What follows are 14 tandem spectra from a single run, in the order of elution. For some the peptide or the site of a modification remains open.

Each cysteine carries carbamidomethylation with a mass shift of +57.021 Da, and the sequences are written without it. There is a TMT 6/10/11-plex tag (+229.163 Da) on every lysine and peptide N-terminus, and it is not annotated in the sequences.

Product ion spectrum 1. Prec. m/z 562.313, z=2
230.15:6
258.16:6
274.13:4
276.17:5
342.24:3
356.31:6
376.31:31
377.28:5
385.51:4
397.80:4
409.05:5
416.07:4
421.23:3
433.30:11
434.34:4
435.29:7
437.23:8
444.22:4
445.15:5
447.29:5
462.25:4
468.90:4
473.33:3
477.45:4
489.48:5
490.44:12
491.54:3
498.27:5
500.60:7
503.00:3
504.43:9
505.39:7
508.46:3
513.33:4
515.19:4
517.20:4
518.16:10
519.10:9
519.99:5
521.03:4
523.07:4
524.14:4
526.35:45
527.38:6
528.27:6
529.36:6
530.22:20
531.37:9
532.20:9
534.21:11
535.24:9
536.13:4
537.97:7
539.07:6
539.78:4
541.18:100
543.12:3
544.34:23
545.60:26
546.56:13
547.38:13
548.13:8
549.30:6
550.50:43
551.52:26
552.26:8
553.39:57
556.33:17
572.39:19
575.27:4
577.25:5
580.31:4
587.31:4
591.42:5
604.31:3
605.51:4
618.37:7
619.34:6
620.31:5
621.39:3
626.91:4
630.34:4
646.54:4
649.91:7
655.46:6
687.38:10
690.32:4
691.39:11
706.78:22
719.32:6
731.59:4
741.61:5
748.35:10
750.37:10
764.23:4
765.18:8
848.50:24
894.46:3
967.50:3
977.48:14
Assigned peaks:
* 553.39 = precursor-18^2
* 526.35 = b4-18
* 376.31 = y1
* 544.34 = b4
* 433.30 = y2
* 691.39 = b5
* 748.35 = b6
* 527.38 = b4-18+i
* 377.28 = y1+i
* 434.34 = y2+i
* 580.31 = y3
Candidate peptides:
1. GEAGM[+15.9949]GK 30%

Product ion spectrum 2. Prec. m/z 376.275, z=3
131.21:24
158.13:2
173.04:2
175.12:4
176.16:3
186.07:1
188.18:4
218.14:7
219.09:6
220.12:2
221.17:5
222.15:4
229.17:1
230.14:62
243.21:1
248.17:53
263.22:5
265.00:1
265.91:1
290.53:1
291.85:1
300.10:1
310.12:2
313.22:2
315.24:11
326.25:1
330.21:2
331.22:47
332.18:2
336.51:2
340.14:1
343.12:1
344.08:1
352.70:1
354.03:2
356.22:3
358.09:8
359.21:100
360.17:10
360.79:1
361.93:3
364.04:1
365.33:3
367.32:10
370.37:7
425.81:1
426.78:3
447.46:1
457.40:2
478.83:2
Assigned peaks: -
Candidate peptides: not identified

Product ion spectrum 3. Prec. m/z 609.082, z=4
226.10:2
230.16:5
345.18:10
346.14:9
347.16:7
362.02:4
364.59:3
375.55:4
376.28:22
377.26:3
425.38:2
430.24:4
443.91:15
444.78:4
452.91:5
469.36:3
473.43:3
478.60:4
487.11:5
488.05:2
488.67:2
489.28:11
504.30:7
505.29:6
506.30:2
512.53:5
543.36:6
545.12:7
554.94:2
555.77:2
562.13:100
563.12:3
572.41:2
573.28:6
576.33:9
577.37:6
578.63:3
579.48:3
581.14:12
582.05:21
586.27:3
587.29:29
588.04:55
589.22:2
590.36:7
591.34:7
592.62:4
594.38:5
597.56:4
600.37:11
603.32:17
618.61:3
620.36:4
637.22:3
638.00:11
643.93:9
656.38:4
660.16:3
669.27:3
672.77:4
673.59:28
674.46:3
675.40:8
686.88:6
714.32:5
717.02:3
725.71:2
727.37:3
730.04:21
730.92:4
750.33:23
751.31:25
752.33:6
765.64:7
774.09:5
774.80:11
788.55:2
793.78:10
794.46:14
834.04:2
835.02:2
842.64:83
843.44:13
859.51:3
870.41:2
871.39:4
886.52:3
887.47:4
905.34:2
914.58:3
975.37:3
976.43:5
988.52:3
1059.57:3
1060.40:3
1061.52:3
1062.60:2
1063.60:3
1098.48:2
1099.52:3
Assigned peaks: -
Candidate peptides: no confident match

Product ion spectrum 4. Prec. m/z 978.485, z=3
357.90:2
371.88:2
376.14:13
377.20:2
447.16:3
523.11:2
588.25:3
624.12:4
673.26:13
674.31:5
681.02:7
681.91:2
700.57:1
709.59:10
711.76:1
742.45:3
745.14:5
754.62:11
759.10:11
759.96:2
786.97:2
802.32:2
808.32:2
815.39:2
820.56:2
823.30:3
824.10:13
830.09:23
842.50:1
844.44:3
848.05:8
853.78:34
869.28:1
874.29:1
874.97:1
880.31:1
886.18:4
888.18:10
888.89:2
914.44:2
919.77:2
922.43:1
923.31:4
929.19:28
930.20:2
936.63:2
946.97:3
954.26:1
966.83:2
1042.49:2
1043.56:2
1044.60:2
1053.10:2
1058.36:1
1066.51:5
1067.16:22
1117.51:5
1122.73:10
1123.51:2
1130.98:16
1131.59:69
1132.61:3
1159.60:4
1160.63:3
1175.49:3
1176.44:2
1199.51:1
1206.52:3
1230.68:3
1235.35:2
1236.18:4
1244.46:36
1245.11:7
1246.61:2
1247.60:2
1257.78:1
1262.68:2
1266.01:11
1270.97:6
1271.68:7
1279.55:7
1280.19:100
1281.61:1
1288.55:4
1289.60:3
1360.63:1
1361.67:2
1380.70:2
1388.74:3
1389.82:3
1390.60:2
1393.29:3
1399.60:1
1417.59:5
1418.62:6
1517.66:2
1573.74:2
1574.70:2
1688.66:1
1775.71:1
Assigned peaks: -
Candidate peptides: unassigned

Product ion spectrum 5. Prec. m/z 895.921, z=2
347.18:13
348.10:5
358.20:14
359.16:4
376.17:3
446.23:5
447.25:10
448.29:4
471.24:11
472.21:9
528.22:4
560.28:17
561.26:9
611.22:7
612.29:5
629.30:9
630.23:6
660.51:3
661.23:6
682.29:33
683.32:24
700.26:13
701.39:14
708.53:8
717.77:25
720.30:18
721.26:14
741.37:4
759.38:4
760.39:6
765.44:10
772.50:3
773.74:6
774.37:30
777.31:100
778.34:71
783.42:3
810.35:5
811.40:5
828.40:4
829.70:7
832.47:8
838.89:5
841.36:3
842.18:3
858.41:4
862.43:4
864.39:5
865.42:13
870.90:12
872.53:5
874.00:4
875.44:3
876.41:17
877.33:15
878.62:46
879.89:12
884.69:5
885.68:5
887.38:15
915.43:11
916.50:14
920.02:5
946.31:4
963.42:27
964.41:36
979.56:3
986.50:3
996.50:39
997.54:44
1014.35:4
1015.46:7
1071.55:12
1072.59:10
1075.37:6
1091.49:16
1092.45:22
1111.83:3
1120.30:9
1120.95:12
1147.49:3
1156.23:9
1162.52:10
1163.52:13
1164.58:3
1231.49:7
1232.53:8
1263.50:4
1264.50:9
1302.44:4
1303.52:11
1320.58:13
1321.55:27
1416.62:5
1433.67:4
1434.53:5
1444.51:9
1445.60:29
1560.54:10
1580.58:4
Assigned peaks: -
Candidate peptides: unassigned

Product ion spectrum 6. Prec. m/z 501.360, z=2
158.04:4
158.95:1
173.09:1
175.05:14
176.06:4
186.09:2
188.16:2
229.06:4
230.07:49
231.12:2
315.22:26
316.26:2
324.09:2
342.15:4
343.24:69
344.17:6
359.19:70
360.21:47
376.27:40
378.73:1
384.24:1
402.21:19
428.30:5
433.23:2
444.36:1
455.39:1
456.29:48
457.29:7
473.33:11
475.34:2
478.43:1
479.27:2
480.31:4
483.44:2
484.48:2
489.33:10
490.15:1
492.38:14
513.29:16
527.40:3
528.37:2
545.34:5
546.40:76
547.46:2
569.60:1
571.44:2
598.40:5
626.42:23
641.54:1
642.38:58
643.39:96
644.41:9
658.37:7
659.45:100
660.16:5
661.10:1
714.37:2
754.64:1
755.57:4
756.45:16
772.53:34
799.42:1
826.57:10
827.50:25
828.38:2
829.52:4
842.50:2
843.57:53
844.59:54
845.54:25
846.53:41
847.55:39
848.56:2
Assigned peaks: -
Candidate peptides: no reliable match

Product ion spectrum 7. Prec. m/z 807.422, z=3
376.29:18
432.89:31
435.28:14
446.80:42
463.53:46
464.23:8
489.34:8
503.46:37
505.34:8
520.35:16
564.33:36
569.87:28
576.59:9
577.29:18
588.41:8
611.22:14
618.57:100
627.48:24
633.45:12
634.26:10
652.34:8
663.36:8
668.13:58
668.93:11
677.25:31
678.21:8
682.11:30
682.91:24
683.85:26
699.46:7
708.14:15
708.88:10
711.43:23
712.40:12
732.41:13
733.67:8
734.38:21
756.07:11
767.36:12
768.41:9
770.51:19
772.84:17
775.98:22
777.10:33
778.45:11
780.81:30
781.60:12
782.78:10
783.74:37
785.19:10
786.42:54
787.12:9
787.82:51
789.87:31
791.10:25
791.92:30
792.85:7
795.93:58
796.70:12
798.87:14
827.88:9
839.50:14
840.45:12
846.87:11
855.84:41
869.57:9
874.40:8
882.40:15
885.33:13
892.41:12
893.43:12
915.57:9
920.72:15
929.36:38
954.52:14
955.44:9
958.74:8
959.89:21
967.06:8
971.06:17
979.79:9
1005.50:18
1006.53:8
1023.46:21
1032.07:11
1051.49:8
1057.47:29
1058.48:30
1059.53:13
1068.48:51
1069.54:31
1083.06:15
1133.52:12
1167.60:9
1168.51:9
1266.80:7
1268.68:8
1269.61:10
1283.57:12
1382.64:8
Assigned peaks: -
Candidate peptides: no confident match

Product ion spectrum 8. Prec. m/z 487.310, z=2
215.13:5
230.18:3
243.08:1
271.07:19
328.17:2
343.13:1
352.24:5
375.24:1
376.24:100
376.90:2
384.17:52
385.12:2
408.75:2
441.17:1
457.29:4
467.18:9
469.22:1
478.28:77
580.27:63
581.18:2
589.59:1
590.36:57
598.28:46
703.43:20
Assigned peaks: -
Candidate peptides: no reliable match

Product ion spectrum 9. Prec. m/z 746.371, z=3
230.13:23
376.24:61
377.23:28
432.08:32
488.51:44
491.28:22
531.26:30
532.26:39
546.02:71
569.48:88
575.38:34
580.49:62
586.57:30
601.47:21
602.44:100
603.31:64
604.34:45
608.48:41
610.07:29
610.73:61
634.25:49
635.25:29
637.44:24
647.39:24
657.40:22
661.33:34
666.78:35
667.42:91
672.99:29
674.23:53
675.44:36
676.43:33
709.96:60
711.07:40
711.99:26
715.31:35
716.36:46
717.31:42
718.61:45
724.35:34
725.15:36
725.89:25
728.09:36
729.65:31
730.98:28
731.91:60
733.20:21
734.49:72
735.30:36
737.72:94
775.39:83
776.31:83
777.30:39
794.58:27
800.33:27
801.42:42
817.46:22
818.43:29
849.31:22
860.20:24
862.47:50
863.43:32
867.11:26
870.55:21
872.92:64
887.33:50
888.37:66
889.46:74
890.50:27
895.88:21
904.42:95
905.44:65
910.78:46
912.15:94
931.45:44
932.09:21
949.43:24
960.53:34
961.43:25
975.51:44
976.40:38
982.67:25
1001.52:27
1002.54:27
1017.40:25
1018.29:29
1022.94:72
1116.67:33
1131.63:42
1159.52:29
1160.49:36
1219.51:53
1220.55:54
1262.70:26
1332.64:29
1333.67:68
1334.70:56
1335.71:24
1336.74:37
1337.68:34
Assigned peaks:
* 904.42 = y8
* 775.39 = y7
* 905.44 = y8+i
* 610.73 = b8^2
* 1219.51 = b8
* 862.47 = b5
* 634.25 = b3
* 931.45 = b14^2
* 975.51 = b6
* 666.78 = b9^2
* 661.33 = y6
* 863.43 = b5+i
* 432.08 = y4
* 1332.64 = b9
* 1017.40 = y9
* 601.47 = b8-18^2
Candidate peptides:
1. EFQLDLDEIENDNGTVR isolated at M+1 90%
Matched intensity: 18%

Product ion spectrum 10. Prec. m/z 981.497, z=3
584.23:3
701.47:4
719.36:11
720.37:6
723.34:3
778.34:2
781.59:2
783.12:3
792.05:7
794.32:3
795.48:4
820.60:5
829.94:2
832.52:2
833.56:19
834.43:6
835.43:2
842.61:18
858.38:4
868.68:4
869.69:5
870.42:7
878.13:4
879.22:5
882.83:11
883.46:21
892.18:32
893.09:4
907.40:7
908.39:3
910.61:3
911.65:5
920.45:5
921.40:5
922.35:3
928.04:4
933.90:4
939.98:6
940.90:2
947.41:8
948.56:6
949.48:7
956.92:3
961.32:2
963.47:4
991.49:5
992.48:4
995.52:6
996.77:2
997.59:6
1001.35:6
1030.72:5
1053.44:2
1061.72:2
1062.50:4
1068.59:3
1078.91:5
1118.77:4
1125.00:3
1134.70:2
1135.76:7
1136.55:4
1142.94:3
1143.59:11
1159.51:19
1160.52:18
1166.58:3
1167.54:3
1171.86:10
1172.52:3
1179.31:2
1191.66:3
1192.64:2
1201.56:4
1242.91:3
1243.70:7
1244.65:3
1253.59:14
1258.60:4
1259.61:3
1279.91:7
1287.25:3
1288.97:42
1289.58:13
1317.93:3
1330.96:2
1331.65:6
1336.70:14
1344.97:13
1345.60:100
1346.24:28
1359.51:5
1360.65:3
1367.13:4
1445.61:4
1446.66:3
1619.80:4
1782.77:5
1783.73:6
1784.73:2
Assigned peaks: -
Candidate peptides: none found

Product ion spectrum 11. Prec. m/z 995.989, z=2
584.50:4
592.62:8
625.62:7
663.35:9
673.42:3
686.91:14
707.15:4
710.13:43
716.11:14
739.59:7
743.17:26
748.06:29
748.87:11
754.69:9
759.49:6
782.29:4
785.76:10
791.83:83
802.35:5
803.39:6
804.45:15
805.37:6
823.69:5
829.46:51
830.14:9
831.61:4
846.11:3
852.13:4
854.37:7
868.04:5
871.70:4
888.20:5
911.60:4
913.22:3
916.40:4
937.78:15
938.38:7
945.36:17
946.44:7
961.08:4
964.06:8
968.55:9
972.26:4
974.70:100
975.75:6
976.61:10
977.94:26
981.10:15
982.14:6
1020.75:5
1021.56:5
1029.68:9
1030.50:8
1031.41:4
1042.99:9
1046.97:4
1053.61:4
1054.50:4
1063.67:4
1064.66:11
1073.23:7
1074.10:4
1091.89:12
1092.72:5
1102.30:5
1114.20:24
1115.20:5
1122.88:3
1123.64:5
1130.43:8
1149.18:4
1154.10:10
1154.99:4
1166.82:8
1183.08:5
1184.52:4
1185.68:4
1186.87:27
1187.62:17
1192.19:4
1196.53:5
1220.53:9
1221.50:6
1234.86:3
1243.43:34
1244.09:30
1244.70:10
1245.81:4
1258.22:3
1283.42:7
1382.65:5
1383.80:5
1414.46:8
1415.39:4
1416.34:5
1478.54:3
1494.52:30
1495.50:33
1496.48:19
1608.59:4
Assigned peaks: -
Candidate peptides: not identified

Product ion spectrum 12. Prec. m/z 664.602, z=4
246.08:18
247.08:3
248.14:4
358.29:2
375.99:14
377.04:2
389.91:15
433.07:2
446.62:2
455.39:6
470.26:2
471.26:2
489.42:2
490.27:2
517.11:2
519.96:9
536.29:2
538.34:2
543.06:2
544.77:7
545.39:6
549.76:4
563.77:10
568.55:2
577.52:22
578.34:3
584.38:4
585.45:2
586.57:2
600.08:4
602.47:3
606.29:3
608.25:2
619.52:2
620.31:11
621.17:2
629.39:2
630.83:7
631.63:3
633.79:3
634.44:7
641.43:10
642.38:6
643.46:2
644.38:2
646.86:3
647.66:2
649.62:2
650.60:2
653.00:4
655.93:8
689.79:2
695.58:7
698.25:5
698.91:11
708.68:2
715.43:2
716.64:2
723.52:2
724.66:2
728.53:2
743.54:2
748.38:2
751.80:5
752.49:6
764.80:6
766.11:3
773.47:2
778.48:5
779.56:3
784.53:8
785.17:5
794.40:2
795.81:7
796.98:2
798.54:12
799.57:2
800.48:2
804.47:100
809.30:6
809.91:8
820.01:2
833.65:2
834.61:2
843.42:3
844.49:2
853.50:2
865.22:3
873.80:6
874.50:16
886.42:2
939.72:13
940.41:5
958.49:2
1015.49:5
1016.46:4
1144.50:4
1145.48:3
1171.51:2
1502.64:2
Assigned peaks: -
Candidate peptides: none found

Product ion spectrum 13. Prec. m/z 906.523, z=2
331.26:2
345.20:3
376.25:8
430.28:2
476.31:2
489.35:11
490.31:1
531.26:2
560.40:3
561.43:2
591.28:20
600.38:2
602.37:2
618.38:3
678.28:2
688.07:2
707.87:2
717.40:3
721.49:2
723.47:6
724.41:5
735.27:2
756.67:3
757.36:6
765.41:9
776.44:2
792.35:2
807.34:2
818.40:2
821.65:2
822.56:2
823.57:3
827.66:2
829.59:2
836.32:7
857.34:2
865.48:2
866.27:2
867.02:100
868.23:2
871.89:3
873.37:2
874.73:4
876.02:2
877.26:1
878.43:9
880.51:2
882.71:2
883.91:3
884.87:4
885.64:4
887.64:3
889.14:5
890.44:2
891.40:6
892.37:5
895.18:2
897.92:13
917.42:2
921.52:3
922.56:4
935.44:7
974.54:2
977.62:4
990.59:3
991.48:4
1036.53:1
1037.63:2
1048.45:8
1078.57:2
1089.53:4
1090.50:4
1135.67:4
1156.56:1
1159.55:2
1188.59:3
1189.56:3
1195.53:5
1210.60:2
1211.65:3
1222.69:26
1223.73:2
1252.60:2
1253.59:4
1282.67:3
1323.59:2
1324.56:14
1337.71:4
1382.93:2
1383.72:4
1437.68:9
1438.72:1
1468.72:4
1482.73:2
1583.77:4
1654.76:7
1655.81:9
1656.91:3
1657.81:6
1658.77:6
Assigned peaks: -
Candidate peptides: not identified

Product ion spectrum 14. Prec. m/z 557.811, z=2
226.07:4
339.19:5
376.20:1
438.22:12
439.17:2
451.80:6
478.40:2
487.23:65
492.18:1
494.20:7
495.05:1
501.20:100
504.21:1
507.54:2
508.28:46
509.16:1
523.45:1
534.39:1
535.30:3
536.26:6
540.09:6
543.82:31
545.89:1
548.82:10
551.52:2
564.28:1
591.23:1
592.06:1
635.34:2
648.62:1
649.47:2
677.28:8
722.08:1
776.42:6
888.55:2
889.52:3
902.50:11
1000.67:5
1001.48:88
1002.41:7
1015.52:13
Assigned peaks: -
Candidate peptides: not identified

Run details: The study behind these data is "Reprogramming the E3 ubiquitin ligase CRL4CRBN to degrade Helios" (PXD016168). The sample comes from Homo sapiens. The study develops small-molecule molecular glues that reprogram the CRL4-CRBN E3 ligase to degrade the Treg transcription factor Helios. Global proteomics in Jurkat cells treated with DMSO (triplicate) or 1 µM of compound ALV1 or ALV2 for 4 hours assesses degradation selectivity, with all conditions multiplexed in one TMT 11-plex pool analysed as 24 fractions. Conditions of this sample: run type: fraction series; strain: Jurkat; material: cells; health: T-cell acute lymphoblastic leukemia cell line; time: 4 hours; tmt channels: vehicle (DMSO) x3, ALV1 1 µM, ALV2 1 µM; fraction: 6. Enzyme used for proteolysis: trypsin. Spectra were recorded on Orbitrap Fusion Lumos using CID fragmentation. Expect fragment mass errors of up to 0.5 m/z.